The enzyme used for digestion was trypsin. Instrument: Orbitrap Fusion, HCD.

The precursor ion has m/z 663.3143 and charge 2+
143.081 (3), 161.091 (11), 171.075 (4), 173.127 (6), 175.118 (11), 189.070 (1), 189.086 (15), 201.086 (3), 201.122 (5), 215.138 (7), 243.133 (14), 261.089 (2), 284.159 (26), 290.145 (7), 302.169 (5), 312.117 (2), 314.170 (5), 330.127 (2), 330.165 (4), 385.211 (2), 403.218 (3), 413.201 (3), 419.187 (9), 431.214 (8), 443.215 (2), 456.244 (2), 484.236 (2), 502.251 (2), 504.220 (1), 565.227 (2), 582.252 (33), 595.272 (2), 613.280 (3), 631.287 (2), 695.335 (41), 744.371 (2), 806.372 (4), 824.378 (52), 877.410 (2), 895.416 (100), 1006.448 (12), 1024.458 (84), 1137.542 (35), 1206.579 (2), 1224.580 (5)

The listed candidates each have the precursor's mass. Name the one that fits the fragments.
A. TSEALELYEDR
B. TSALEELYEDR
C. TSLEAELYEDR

Which one? C, TSLEAELYEDR. b and y ions matched in the spectrum: 12 for A, 12 for B and 16 for C.

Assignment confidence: 99%
Marked peaks: 161.091 is a2; 171.075 is b2-H2O; 173.127 is internal SL-CO; 175.118 is y1; 189.086 is b2; 201.086 is internal EA; 201.122 is internal SL; 215.138 is internal LE-CO; 243.133 is internal LE; 284.159 is b3-H2O; 290.145 is y2; 302.169 is b3; 312.117 is internal EAE-H2O; 314.170 is internal LEA; 330.127 is internal EAE; 330.165 is internal SLE; 403.218 is a4; 413.201 is b4-H2O; 419.187 is y3; 431.214 is b4; 443.215 is internal LEAE; 484.236 is b5-H2O; 502.251 is b5; 504.220 is y8-NH3 2+; 565.227 is y4-NH3; 582.252 is y4; 613.280 is b6-H2O; 631.287 is b6; 695.335 is y5; 744.371 is b7; 806.372 is y6-H2O; 824.378 is y6; 877.410 is y7-H2O; 895.416 is y7; 1006.448 is y8-H2O; 1024.458 is y8; 1137.542 is y9; 1206.579 is y10-H2O; 1224.580 is y10